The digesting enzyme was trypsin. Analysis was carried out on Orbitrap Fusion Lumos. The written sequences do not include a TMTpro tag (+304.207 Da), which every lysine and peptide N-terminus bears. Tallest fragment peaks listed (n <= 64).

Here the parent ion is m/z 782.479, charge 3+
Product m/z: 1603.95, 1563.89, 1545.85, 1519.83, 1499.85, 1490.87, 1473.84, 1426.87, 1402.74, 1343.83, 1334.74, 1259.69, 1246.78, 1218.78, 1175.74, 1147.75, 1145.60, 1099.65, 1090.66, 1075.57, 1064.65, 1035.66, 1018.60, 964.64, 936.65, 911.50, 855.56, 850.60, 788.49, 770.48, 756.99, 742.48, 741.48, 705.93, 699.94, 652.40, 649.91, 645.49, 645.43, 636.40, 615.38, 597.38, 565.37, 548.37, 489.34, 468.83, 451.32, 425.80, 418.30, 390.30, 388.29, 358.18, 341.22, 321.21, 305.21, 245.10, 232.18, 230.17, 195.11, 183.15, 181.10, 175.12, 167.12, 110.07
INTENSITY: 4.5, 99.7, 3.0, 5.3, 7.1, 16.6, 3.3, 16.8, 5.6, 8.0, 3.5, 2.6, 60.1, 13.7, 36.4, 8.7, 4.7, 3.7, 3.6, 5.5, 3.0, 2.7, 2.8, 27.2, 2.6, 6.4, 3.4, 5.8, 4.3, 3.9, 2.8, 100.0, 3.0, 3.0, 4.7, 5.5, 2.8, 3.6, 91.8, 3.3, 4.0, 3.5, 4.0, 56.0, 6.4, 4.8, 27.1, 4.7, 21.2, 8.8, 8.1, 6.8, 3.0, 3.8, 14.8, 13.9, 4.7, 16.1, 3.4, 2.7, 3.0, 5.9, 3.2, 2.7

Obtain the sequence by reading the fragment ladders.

The precursor m/z of 782.479 at charge 3+ translates to a neutral mass of 2344.415 Da.

y series from the C-terminal end, starting value H2O + H+ (19.018):
y1 451.32: +432.30 = K(+304.21)
y2 548.37: +97.05 = P
y3 645.43: +97.06 = P
y4 742.48: +97.05 = P
y5 855.56: +113.08 = L/I
y7 1099.65: +244.09 = a mass that would fit M(+15.99) + P
Delta (MH+ - last y): 1245.77 = an unassigned stretch

Beginning at a proton (1.007), read the b ions from the N-terminus:
b1 418.30: +417.29 = L/I with the terminal +304.21
b2 850.60: +432.30 = K(+304.21)
b3 964.64: +114.04 = N
b5 1175.74: +211.10 = a mass that would fit N + P
b6 1246.78: +71.04 = A
b7 1343.83: +97.05 = P
b8 1490.87: +147.04 = M(+15.99)
b9 1603.95: +113.08 = L/I

Putting the steps together: LKN[211.10 Da]APM(+15.99)LPPPK. This is not a full sequence. L = Leu or Ile.

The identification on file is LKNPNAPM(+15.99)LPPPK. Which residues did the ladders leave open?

211.10: PN, 211.096 by calculation
Peptide mass: 2344.412 Da (calculated).

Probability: 99%
Marked peaks: 742.48 -> y4 | 645.43 -> y3 | 1246.78 -> b6 | 548.37 -> y2 | 1175.74 -> b5 | 964.64 -> b3 | 451.32 -> y1 | 418.30 -> b1 | 1426.87 -> b8-CH4SO | 1490.87 -> b8 | 305.21 -> intact tag | 245.10 -> int PM(+15.99) | 1218.78 -> a6 | 390.30 -> a1 | 1147.75 -> a5 | 1343.83 -> b7 | 358.18 -> int PM(+15.99)L | 850.60 -> b2 | 425.80 -> b2^2 | 1603.95 -> b9 | 615.38 -> b6-NH3^2 | 1099.65 -> y7 | 855.56 -> y5 | 195.11 -> int PP | 1473.84 -> b8-NH3 | 167.12 -> int PP-CO | 1035.66 -> y7-CH4SO | 936.65 -> a3